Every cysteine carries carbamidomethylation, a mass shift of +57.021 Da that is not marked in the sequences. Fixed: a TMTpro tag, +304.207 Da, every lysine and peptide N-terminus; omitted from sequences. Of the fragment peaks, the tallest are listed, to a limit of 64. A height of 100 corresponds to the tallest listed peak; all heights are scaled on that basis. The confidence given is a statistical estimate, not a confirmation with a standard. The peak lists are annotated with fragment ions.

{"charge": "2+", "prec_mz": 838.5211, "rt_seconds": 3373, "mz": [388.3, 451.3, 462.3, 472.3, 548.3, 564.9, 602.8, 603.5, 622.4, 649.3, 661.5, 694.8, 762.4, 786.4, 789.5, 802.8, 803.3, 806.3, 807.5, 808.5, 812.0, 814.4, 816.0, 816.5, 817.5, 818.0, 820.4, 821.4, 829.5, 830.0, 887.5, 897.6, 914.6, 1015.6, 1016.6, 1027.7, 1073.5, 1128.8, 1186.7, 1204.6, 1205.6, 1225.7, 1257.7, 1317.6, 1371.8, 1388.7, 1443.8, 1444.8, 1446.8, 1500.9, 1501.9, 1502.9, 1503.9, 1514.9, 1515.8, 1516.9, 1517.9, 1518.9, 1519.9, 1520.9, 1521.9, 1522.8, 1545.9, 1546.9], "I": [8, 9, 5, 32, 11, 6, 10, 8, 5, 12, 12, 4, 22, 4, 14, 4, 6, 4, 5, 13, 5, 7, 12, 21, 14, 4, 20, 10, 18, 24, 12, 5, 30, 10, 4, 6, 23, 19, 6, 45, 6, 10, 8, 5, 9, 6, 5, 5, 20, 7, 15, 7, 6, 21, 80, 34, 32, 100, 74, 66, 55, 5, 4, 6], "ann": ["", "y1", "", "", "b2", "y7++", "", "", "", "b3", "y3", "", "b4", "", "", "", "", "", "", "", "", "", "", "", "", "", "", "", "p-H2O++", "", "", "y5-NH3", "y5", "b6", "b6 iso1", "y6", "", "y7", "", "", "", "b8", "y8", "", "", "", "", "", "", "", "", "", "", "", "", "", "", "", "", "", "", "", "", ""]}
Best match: NETIPRPIK
Reliability: very likely, 90%
Also possible: none
Modified residues: only the fixed ones | Chemical formula: C63[13C]14H132N16[15N]4O20 | Calculated mass: 1675.0278 Da | Explained intensity: 17% | Cleavages seen: 6 of 8 | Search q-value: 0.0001 | Source protein: DNA-directed RNA polymerase subunit beta' (rpoC, A0ABY3WDV2) | Protein positions: 829-837 | Taxon: Streptomyces formicae | Measured neutral mass: 1675.028 Da | Residues the ladder does not order: P5-R6, P7-I8

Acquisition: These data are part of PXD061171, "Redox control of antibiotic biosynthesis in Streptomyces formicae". The analysed material came from Streptomyces formicae. Sample details: material: whole-cell biomass; medium: SFM agar; time: 5 days growth. Proteins were digested with trypsin. The mass spectrometer used was Orbitrap Eclipse, with CID as the fragmentation method. The fragment scans are low resolution (about ±0.5 m/z).